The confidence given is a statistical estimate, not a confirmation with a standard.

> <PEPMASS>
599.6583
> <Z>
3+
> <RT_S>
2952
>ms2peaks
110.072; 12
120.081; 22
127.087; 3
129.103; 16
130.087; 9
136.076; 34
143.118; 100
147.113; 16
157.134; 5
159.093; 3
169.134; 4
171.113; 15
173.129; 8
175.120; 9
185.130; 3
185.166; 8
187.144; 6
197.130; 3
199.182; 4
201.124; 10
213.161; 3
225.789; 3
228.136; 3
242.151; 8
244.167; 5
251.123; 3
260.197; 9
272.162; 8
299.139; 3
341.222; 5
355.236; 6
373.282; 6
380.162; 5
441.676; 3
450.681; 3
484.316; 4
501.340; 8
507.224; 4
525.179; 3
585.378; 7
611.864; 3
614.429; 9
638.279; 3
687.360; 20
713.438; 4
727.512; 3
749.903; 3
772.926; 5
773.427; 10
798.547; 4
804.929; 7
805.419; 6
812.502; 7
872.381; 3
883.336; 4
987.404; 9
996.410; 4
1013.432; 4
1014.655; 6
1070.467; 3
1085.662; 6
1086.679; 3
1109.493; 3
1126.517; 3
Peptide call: GIQM(+15.99)EHATDALIQLIK
Probability: 0.99
Molecular formula: C78H133N21O25S
Theoretical neutral mass: 1795.9502 Da
Error: +1.6 ppm
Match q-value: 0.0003
Observed mass: 1795.953 Da
Order not fixed by the main ion series: G1-I2, M4-E5, A7-D9
Fragment annotation: y1+ +K (147.113), y2+ +I (260.197), y3+ +L (373.282), y3++ (187.144), y4+ +Q (501.340), y5+ +I (614.429), y6+ +L (727.512), y7+ +A (798.547), y10+ +ATD (1085.662), y11++ +H (611.864), y13++ +M(+15.99)E (749.903), b2+ +GI (171.113), b10+ (1070.467), y1-H2O+ (129.103), y1-NH3+ (130.087), y4-NH3+ (484.316), y14-H2O++ (804.929), y14-NH3++ (805.419), a2+ (143.118), internal AL-CO (157.134), internal AL (185.130), internal IQ (242.151), internal LIQ (355.236), H immonium (110.072)

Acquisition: For digestion, trypsin was used. Acquired with HCD fragmentation.